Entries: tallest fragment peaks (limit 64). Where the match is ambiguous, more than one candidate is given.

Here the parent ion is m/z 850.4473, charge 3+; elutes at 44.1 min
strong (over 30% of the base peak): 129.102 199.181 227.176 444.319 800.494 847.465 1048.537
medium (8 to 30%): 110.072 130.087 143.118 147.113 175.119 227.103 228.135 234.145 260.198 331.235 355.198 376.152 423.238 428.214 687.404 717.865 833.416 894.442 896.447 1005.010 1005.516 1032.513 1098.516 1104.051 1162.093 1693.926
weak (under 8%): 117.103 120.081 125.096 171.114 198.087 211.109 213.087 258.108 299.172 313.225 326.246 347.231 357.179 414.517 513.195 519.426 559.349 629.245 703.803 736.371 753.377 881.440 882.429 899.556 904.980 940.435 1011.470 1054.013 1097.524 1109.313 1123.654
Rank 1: LIVQSAEDPEKSESHVIQDIALK 90%
Molecular formula: C111H185N29O39 | Error: -7.2 ppm | Measured neutral mass: 2548.320 Da | Stretches of unproven order: A6-E7, P9-E13, S14-H15
Fragment annotation: immonium H = 110.072, y1-H2O+ = 129.102, y1-NH3+ = 130.087, y1+ = 147.113, a2+ = 199.181, internal DP = 213.087, internal PE = 227.103, b2+ = 227.176, internal VQ = 228.135, y2+ = 260.198, y3-H2O+ = 313.225, b3+ = 326.246, y3+ = 331.235, internal PEK = 355.198, internal IQD = 357.179, internal QDIA = 428.214, y4+ = 444.319, y5+ = 559.349, y6+ = 687.404, y7+ = 800.494, y15++ = 847.465, y8+ = 899.556, y16++ = 904.980, y18++ = 1005.010, y18++ M+1 = 1005.516, y19++ = 1048.537, y20-NH3++ = 1104.051, y10+ = 1123.654, y21++ = 1162.093, y15+ = 1693.926

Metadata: Material from Homo sapiens was analysed. Fragmentation mode: HCD.